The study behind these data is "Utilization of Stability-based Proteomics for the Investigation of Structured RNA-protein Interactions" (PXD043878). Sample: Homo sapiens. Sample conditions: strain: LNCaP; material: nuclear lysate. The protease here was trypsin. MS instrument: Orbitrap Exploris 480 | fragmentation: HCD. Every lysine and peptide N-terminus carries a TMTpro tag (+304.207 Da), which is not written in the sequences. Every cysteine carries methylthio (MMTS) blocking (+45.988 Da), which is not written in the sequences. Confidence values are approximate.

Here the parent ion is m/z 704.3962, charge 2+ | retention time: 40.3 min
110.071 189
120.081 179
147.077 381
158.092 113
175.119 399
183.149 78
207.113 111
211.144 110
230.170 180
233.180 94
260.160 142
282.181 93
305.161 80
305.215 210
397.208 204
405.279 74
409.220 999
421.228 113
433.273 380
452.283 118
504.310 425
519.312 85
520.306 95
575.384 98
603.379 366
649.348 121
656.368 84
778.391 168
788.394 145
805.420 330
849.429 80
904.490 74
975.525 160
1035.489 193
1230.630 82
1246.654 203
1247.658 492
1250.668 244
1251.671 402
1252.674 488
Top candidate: QAVPLADSFR
Posterior probability: 99%
Precursor error: -4.5 ppm; Share of listed intensity explained: 53%; Bonds covered: 5 of 9; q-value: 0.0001; Organism: Homo sapiens; Neutral mass: 1406.778 Da; Residues whose order the peaks leave open: P4-D7, S8-F9
Peaks accounted for: 175.119 [y1 +R] | 409.220 [y3 +SF] | 805.420 [y7] | 904.490 [y8 +V] | 975.525 [y9 +A] | 433.273 [b1 +Q] | 504.310 [b2 +A] | 603.379 [b3 +V] | 158.092 [y1-NH3] | 305.161 [y2-NH3] | 788.394 [y7-NH3] | 405.279 [a1] | 575.384 [a3] | 183.149 [int PL-CO] | 211.144 [int PL] | 282.181 [int PLA] | 397.208 [int PLAD] | 120.081 [Imm-F] | 305.215 [intact tag]